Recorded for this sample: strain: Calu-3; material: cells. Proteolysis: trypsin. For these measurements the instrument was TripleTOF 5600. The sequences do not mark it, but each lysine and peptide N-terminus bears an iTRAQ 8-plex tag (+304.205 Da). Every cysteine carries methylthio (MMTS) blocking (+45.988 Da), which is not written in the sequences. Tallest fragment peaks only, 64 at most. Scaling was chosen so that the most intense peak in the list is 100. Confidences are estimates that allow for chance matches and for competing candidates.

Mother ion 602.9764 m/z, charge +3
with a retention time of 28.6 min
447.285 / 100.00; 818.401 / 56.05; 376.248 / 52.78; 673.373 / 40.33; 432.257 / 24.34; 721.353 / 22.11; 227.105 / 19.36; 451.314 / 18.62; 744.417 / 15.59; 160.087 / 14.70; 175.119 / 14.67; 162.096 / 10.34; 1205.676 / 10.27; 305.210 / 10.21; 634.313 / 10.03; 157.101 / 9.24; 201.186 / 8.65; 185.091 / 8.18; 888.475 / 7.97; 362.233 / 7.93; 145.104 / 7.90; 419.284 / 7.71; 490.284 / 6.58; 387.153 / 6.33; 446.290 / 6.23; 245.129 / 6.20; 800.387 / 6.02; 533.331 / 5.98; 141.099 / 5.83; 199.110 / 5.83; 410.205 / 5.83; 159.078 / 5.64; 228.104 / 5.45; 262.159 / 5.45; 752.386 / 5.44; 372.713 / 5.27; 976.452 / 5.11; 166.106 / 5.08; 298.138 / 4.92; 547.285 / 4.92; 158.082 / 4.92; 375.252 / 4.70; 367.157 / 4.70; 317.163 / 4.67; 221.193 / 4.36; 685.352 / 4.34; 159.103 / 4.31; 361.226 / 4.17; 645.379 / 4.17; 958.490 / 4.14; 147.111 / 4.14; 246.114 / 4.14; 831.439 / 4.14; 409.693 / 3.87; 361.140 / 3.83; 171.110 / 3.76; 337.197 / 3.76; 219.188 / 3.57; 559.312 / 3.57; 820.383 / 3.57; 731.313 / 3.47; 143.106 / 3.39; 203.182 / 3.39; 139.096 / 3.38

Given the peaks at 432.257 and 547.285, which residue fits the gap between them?
With a residue mass of 115.027, aspartate (D) matches the gap of 115.028.

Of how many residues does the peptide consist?
The peptide has 16 residues.

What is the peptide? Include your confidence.
AAPEASGTPSSDAVSR - 0.99

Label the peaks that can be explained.
159.078 int. AS | 175.119 y1 | 185.091 int. PS | 199.110 int. TP | 245.129 y2-NH3 | 298.138 int. APE | 305.210 intact tag | 361.226 y3 | 376.248 b1 | 387.153 int. PSSD | 419.284 a2 | 432.257 y4 | 447.285 b2 | 547.285 y5 | 634.313 y6 | 673.373 b4 | 721.353 y7 | 744.417 b5 | 800.387 y8-H2O | 818.401 y8 | 831.439 b6 | 888.475 b7 | 976.452 y10

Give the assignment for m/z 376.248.
m/z 376.248 = b1; the first residue (A), charge 1+.

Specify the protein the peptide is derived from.
Coronin-1A (CORO1A, P31146), residues 417 to 432.

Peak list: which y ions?
y1, y3, y4, y5, y6, y7, y8 and y10.